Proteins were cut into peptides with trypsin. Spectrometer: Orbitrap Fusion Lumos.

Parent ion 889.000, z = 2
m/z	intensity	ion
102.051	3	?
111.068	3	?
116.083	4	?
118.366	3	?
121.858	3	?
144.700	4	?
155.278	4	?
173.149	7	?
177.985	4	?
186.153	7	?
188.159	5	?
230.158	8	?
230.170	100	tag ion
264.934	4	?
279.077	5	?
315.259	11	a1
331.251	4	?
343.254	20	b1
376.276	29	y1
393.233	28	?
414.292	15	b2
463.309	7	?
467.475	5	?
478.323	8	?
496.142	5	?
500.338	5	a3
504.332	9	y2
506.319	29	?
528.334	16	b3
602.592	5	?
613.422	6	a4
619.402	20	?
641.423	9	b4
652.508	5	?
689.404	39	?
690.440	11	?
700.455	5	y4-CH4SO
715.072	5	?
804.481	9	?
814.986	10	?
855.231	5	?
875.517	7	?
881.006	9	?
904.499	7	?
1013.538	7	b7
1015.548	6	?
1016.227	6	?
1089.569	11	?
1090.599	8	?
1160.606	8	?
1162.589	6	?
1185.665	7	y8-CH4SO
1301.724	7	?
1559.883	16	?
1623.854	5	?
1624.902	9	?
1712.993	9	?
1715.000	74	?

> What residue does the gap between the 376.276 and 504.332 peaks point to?
The observed gap, 128.056, agrees with the residue mass of glutamine (Q), 128.059.

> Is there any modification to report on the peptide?
Yes. Modification list: a TMT 6/10/11-plex tag on the N-terminus, oxidation on M8 and a TMT 6/10/11-plex tag on K11.

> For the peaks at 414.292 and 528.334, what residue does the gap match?
It works out to 114.042, which fits asparagine (N) (residue mass 114.043).

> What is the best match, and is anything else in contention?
{"[TMT6plex]-LANINEEM[Oxidation]LQK[TMT6plex]": "high"}

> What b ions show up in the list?
b1, b2, b3, b4 and b7.

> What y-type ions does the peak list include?
y1 and y2.

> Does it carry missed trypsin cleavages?
Zero.